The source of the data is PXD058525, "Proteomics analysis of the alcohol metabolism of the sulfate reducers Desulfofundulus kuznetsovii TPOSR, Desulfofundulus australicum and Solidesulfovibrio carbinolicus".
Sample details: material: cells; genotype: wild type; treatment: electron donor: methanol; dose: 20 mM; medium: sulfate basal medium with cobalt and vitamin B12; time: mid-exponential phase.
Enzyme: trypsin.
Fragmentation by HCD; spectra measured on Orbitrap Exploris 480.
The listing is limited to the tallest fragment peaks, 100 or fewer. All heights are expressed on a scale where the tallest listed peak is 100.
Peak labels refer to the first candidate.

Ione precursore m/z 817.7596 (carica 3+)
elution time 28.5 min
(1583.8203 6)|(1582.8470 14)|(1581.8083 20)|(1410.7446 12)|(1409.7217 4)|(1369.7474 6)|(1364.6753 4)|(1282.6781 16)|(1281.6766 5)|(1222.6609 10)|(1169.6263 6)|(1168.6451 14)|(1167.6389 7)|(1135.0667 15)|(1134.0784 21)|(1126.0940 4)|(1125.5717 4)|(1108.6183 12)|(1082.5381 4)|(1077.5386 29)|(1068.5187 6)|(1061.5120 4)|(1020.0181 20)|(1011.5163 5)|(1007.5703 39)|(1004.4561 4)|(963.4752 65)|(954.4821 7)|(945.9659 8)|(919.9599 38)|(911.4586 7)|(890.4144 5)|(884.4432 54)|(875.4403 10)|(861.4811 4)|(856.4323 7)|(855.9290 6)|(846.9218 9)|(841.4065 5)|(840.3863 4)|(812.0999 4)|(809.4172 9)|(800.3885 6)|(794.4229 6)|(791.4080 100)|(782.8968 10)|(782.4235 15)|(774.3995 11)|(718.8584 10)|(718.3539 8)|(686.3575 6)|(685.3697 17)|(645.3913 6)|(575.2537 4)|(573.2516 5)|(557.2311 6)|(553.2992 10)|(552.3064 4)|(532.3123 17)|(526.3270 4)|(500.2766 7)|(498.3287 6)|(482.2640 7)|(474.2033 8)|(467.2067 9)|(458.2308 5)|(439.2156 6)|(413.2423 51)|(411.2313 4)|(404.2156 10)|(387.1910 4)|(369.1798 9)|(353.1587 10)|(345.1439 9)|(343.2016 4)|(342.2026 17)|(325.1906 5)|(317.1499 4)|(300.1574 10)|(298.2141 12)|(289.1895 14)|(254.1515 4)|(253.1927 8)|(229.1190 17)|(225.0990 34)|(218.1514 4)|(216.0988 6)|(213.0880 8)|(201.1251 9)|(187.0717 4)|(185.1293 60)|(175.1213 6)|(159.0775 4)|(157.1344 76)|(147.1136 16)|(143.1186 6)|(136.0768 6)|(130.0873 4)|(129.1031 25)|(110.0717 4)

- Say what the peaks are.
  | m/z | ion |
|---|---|
| 147.1136 | y1 +K |
| 218.1514 | y2 +A |
| 289.1895 | y3 +A |
| 404.2156 | y4 +D |
| 532.3123 | y5 +K |
| 645.3913 | y6 +I |
| 1007.5703 | y9 +PQH |
| 1108.6183 | y10 +T |
| 1222.6609 | y11 +N |
| 685.3697 | y12^2+ +F |
| 1581.8083 | y14 +PD |
| 791.4080 | y14^2+ |
| 855.9290 | y15^2+ +E |
| 884.4432 | y16^2+ +G |
| 919.9599 | y17^2+ +A |
| 963.4752 | y18^2+ +S |
| 1020.0181 | y19^2+ +L |
| 1077.5386 | y20^2+ +D |
| 1134.0784 | y21^2+ +L |
| 185.1293 | b2 +AI |
| 298.2141 | b3 +L |
| 413.2423 | b4 +D |
| 526.3270 | b5 +L |
| 1082.5381 | b11 |
| 129.1031 | y1-H2O |
| 130.0873 | y1-NH3 |
| 201.1251 | y2-NH3 |
| 387.1910 | y4-NH3 |
| 782.8968 | y14-NH3^2+ |
| 846.9218 | y15-H2O^2+ |
| 875.4403 | y16-H2O^2+ |
| 1068.5187 | y20-H2O^2+ |
| 1125.5717 | y21-NH3^2+ |
| 157.1344 | a2 |
| 498.3287 | a5 |
| 159.0775 | int SA |
| 187.0717 | int GE |
| 213.0880 | int PD |
| 216.0988 | int NT |
| 229.1190 | int LD |
| 342.2026 | int ILD |
| 345.1439 | int SAGE |
| 474.2033 | int PDFN |
| 575.2537 | int PDFNT |
| 110.0717 | immonium H |
| 856.4323 | y15^2+ 13C |

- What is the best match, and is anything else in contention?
  AILDLSAGEPDFNTPQHIKDAAK, 0.99
Further peaks fit a co-eluting peptide: SHQNPYIIELYEK, 2+, precursor 817.42. Ions: b2 225.0990, b3 353.1587, y4 552.3064, y9 1167.6389, y10 1281.6766